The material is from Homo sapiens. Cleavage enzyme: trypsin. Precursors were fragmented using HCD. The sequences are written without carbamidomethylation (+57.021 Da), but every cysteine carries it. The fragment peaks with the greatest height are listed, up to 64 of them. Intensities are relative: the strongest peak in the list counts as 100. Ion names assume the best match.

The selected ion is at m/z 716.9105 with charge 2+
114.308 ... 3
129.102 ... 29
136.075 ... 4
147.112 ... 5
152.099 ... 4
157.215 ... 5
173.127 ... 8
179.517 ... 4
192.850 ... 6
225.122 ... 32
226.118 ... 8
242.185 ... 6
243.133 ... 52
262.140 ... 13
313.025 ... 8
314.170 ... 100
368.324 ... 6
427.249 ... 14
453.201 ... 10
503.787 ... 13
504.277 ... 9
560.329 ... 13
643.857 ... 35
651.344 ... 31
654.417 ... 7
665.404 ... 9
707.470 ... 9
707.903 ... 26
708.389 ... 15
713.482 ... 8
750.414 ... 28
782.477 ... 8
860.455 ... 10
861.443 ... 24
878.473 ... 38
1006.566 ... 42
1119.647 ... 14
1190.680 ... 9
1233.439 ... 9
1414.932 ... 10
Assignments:
- 147.112: y1
- 262.140: y2
- 504.277: y4
- 651.344: y5
- 750.414: y6
- 878.473: y7
- 1006.566: y8
- 503.787: y8^2
- 1119.647: y9
- 560.329: y9^2
- 1190.680: y10
- 243.133: b2
- 314.170: b3
- 427.249: b4
- 782.477: b7
- 643.857: b11^2
- 129.102: y1-H2O
- 860.455: y7-H2O
- 861.443: y7-NH3
- 225.122: b2-H2O
- 665.404: b6-H2O
- 707.903: parent-H2O^2
- 708.389: parent-NH3^2
- 242.185: internal-LK
Call: (ac)-SIALKQVFNKDK
Estimated confidence: 0.99
Modified residues: acetylation on the N-terminus
Elemental formula: C65H109N17O19
Theoretical neutral mass: 1431.8086 Da
Precursor mass error: -1.5 ppm
Share of listed intensity explained: 84%
Cleavages seen: 9 of 11
From protein: MOB kinase activator 3B (MOB3B, Q86TA1)
Location: 2-13
Neutral mass: 1431.806 Da
Order not shown by the fragments: S1-I2, N9-K10